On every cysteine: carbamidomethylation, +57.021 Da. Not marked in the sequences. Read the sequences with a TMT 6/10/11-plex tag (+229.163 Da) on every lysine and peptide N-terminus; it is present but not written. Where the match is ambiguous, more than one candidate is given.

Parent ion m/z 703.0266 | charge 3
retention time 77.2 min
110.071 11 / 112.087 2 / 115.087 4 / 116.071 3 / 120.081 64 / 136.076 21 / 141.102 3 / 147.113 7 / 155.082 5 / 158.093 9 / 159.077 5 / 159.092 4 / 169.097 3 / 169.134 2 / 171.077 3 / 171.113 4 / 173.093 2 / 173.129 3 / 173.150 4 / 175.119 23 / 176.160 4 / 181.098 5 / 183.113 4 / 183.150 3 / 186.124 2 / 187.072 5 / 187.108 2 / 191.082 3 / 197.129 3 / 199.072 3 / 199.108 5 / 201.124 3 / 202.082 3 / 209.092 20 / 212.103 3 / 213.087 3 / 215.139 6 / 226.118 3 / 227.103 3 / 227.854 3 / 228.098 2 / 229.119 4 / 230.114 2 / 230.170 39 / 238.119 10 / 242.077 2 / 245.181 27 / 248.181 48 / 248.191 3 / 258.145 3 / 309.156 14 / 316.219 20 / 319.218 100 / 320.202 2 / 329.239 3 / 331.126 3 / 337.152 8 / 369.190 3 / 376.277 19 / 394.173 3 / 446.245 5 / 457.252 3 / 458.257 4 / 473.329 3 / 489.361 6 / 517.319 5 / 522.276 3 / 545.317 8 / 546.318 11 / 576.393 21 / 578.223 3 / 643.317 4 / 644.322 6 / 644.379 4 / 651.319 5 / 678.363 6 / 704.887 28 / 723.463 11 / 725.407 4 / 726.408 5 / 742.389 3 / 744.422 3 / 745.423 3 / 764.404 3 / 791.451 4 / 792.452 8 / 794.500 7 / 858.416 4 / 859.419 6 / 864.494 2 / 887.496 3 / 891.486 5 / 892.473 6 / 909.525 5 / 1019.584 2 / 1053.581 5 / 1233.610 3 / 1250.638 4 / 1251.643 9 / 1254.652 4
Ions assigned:
- 175.119: y1 +R
- 457.252: y5
- 643.317: y7 +GE
- 742.389: y8 +V
- 446.245: b2 +ES
- 545.317: b3 +V
- 158.093: y1-NH3
- 369.190: y4-NH3
- 725.407: b5-H2O
- 517.319: a3
- 112.087: imm R-NH3
- 120.081: imm F
- 230.170: tag ion
Ranked matches:
- ESVPTFFNVDVGEAGPGR - 0.90
Modifications: only the fixed ones
Calculated mass: 2106.0585 Da
Precursor mass error: -0.2 ppm
Intensity explained: 21%
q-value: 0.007
Protein's organism: Drosophila melanogaster
Stretches of unproven order: E1-S2, P4-D10, G12-E13, A14-G17

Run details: Species sampled: Drosophila melanogaster. EdU pulse (about 10 min) or thymidine chase (30 min), formaldehyde fixation, click biotinylation, streptavidin capture; trypsin digestion, TMT10plex labelling, MudPIT LC-MS/MS on Exploris 480 (embryos) or Q Exactive HF (S2 cells), Proteome Discoverer search results. Sample details: extract: iPOND streptavidin pull-down of EdU-labelled nascent chromatin; multiplexed conditions: EdU pulse and thymidine chase replicates. The enzyme used for digestion was trypsin. The technique used to fragment the peptides was HCD.